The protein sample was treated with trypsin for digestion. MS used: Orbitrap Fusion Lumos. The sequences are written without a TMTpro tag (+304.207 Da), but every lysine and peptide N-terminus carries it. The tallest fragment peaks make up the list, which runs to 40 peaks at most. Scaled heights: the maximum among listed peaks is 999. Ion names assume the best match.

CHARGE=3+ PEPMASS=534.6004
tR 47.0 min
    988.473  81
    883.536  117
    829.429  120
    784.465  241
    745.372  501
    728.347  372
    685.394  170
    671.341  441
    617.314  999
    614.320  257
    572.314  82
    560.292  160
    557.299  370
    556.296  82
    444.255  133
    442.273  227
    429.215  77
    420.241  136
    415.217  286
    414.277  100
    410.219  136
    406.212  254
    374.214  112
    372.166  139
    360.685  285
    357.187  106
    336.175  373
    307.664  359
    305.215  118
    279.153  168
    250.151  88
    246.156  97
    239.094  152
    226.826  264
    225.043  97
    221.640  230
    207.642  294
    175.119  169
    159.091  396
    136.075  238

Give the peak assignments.
175.119 = y1; 246.156 = y2; 374.214 = y3; 560.292 = y4; 617.314 = y5; 745.372 = y6; 988.473 = y8; 442.273 = b1; 221.640 = b1^2; 250.151 = b2^2; 614.320 = b3; 307.664 = b3^2; 671.341 = b4; 336.175 = b4^2; 429.215 = b5^2; 357.187 = y3-NH3; 728.347 = y6-NH3; 414.277 = a1; 372.166 = internal GWQ; 159.091 = immonium W; 305.215 = intact tag

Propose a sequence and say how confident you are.
HGDGWQGWQAR (prob. 99%)
Probably co-isolated: DHYVVIQPTAR (3+, m/z 534.97): 444.255 = y4; 557.299 = b2; 572.314 = y5; 685.394 = y6; 784.465 = y7; 883.536 = y8